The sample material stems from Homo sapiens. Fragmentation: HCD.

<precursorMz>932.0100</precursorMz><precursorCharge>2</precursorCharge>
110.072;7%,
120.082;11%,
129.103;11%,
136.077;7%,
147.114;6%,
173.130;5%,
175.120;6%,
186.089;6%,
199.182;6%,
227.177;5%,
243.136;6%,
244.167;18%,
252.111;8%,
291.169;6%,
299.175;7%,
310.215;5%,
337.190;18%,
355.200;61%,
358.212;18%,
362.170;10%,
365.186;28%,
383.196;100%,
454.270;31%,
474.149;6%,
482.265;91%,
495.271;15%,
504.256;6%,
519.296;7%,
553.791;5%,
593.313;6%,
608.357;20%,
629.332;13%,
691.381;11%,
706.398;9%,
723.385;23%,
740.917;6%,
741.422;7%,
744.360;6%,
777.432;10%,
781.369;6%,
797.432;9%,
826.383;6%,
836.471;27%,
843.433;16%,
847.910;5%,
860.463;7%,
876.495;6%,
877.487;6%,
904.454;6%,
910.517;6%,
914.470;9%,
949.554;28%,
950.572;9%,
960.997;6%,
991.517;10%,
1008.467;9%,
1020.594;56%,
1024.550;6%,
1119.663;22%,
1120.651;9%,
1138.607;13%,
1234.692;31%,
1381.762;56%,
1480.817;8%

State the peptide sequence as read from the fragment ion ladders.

With m/z 932.0100 and charge 2+, the precursor has a neutral mass of 1862.005 Da.

The y ladder begins at 19.018 (water plus a proton) and is read from the C-terminus:
y1 147.114: +128.096 = K
y2 244.167: +97.053 = P
y3 358.212: +114.045 = N
y4 495.271: +137.059 = H
y5 608.357: +113.086 = L/I
y6 723.385: +115.028 = D
y7 836.471: +113.086 = L/I
y8 949.554: +113.083 = L/I
y9 1020.594: +71.040 = A
y10 1119.663: +99.069 = V
y11 1234.692: +115.029 = D
y12 1381.762: +147.070 = F
y13 1480.817: +99.055 = V
Interval from the last y ion to the full peptide (MH+): 382.20 = an unassigned stretch

b-ion series, N-terminus onward, starting at 1.007 (a proton):
b 383.196: +382.189 = an unassigned stretch
b 482.265: +99.069 = V
b 629.332: +147.067 = F
b 744.360: +115.028 = D
b 843.433: +99.073 = V
b 914.470: +71.037 = A

What the steps support is {382.189}VFDVALLDLHNPK; they leave the rest open. Read L as L or I.

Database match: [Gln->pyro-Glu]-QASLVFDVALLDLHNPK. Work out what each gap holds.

The gap of 382.189 is [Gln->pyro-Glu]-QASL, calculated 382.185.
Whole peptide: calculated 1861.994 Da, measured 1862.005.

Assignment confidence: 99%
Fragment matches: 147.11 y(1) | 244.17 y(2) | 358.21 y(3) | 495.27 y(4) | 608.36 y(5) | 723.39 y(6) | 836.47 y(7) | 949.55 y(8) | 1020.59 y(9) | 1119.66 y(10) | 1234.69 y(11) | 1381.76 y(12) | 691.38 y(12)++ | 1480.82 y(13) | 740.92 y(13)++ | 876.50 y(16)++ | 383.20 b(4) | 482.27 b(5) | 629.33 b(6) | 744.36 b(7) | 843.43 b(8) | 914.47 b(9) | 129.10 y(1)-H2O | 365.19 b(4)-H2O | 355.20 a(4) | 454.27 a(5) | 199.18 internal-LL-CO | 227.18 internal-LL | 252.11 internal-HN | 110.07 Imm-H | 120.08 Imm-F | 741.42 y(13)++ M+1